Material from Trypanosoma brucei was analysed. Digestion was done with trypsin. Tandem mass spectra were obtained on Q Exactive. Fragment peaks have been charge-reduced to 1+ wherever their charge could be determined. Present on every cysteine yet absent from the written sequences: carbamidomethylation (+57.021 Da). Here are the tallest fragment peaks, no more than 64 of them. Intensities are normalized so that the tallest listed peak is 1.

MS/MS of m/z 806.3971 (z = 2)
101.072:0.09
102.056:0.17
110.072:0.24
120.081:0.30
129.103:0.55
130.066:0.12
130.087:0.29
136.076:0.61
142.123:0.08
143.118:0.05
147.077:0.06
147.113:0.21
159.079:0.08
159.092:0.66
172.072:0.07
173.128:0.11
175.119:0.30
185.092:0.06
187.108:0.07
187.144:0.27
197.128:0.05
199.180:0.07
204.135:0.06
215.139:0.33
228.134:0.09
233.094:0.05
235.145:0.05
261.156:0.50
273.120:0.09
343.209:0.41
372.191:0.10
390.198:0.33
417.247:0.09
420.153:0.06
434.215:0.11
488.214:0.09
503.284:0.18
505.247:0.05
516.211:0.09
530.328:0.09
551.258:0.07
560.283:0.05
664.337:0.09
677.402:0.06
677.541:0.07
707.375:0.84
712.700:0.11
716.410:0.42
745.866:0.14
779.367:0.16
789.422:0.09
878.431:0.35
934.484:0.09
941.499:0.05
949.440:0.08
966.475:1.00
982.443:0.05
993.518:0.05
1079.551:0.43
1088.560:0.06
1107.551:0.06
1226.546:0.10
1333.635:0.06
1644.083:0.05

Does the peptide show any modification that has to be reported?
Yes. Reportable: oxidation on M5.

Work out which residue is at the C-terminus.
Lysine (K)

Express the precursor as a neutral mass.
In daltons, 1610.780, from (m/z − 1.00728) × 2.

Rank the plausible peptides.
ITGNM(+15.99)ICVGFLEGGK (prob. 0.99)

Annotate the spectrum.
102.06 [E immonium]; 120.08 [F immonium]; 129.10 [y1-H2O]; 130.09 [y1-NH3]; 147.11 [y1]; 159.08 [internal-TG]; 172.07 [internal-GN]; 187.11 [y2-NH3]; 187.14 [a2]; 197.13 [b2-H2O]; 204.14 [y2]; 215.14 [b2]; 261.16 [y3]; 273.12 [internal-TGN]; 372.19 [y4-H2O]; 390.20 [y4]; 417.25 [internal-VGFL]; 420.15 [internal-TGNM(+15.99)]; 503.28 [y5]; 516.21 [b5-NH3]; 707.38 [y7]; 789.42 [y8-NH3]; 949.44 [y9-NH3]; 966.48 [y9]; 1079.55 [y10]; 1333.64 [b12-H2O]

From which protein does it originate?
Trypsin (P00761, Sus scrofa), residues 164 to 178.

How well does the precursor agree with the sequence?
Error 0.0 ppm vs. calculated m/z 806.3971.

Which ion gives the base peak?
The m/z 966.475 peak is y9, meaning the last 9 residues (CVGFLEGGK), charge 1+.

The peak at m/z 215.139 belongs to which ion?
The ion b2 accounts for m/z 215.139: the first 2 residues (IT), charge 1+.